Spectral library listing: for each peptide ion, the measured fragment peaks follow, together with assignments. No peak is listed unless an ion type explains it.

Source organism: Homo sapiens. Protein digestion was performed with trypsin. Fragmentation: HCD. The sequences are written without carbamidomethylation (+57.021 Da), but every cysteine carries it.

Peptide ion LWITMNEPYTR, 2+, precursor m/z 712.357
moz = 136.076 intensity = 999 label = Y immonium;
moz = 159.092 intensity = 838 label = W immonium;
moz = 175.119 intensity = 418 label = y1;
moz = 272.176 intensity = 241 label = a2;
moz = 300.170 intensity = 652 label = b2;
moz = 536.283 intensity = 236 label = y4;
moz = 665.323 intensity = 152 label = y5;
moz = 779.368 intensity = 299 label = y6;
moz = 910.408 intensity = 335 label = y7;
moz = 1011.450 intensity = 690 label = y8;
moz = 1124.540 intensity = 662 label = y9
Chance of being right: 0.99